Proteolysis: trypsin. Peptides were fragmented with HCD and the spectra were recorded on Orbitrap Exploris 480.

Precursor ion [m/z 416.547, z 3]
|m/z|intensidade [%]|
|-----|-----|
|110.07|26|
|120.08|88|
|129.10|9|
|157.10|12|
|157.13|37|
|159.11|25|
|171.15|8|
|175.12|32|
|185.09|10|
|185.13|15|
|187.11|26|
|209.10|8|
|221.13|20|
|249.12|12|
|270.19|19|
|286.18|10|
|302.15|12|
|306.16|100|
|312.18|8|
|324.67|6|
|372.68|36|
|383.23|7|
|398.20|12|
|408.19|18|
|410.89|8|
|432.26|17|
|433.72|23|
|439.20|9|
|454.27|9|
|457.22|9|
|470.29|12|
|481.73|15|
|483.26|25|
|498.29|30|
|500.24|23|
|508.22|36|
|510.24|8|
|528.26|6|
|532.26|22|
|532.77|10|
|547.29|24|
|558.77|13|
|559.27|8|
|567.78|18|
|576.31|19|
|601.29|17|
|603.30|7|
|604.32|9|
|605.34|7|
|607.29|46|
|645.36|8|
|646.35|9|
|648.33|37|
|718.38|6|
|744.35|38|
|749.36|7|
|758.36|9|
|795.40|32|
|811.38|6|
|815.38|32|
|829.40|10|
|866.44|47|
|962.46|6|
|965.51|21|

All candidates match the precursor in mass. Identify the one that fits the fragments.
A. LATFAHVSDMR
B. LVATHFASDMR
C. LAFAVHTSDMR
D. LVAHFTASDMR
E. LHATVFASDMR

Candidate A: LATFAHVSDMR. The matched b and y ions number 14 for A, 4 for B, 6 for C, 4 for D and 4 for E.

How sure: high
Peak labels: 175.12 (y1 +R) | 306.16 (y2 +M) | 508.22 (y4 +SD) | 607.29 (y5 +V) | 744.35 (y6 +H) | 372.68 (y6 2+) | 815.38 (y7 +A) | 408.19 (y7 2+) | 962.46 (y8 +F) | 481.73 (y8 2+) | 532.26 (y9 2+ +T) | 567.78 (y10 2+ +A) | 185.13 (b2 +LA) | 286.18 (b3 +T) | 558.77 (y10-H2O 2+) | 559.27 (y10-NH3 2+) | 528.26 (b10-H2O 2+) | 157.13 (a2) | 159.11 (VS-CO internal) | 187.11 (VS internal) | 209.10 (AH internal) | 221.13 (TF-CO internal) | 249.12 (TF internal) | 439.20 (HVSD internal) | 457.22 (TFAH internal) | 110.07 (Imm-H) | 120.08 (Imm-F)